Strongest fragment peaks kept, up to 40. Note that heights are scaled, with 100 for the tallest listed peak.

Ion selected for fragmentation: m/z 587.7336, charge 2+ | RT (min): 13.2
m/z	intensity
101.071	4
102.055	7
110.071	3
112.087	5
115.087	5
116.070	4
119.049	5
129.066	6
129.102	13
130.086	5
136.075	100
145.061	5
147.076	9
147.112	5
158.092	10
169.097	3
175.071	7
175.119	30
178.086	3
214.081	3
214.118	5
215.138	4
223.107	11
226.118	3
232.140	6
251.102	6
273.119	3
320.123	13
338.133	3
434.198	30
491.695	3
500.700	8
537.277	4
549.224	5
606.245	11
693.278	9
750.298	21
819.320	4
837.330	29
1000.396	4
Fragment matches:
112.09: imm. R-NH3
136.08: imm. Y
145.06: internal-SG
147.08: a2
158.09: y1-NH3
175.07: b2
175.12: y1
223.11: internal-SY-CO
251.10: internal-SY
273.12: y2-NH3
320.12: b3-H2O
338.13: b3
434.20: y4
491.70: y10-H2O^2+
500.70: y10^2+
549.22: y5
606.25: y6
693.28: y7
750.30: y8
819.32: y9-H2O
837.33: y9
1000.40: y10
Call: SSYSGSGN(+0.98)GSDR (prob. 0.99)
Formula: C44H67N15O23
Backbone bonds with an ion: 8 of 11
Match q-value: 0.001
Protein match: Bm10912, isoform f (Bm10912, A0A1I9G4T4)
Neutral mass: 1173.453 Da
Residues the ladder does not order: G9-D11

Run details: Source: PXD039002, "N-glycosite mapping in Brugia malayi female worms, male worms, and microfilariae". Sample from Brugia malayi. The sample: material: microfilariae; time: microfilariae; treatment: PNGase F deglycosylation in 18O water; extract: total tryptic peptides (no enrichment). Digestion protease: trypsin. Instrument: Q Exactive; fragmentation: HCD.